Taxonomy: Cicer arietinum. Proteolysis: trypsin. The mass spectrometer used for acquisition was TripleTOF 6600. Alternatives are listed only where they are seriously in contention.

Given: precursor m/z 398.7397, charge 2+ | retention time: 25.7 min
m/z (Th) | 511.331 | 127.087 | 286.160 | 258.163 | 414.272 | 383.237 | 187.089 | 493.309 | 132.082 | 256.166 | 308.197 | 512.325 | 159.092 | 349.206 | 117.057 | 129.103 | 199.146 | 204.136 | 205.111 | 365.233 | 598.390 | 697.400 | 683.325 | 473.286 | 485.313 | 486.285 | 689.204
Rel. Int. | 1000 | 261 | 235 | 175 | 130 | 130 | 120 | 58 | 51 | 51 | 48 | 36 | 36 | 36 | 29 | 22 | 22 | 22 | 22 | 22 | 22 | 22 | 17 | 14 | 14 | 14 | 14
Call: WVPPLGK
Certainty: 85%
Alternative assignments: nothing close
Elemental formula: C40H61N9O8
Share of listed intensity explained: 66%
Bonds covered: 3 of 6
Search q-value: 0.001
Protein match: Branched-chain-amino-acid aminotransferase (LOC101498090, A0A1S2YHI9)
Taxon: Cicer arietinum
Residues whose order the peaks leave open: W1-V2, P4-L5, G6-K7
Annotation: 129.10 y1-H2O | 159.09 imm. W | 204.14 y2 | 256.17 y5++ | 258.16 a2 | 286.16 b2 | 308.20 internal-PPL | 414.27 y4 | 511.33 y5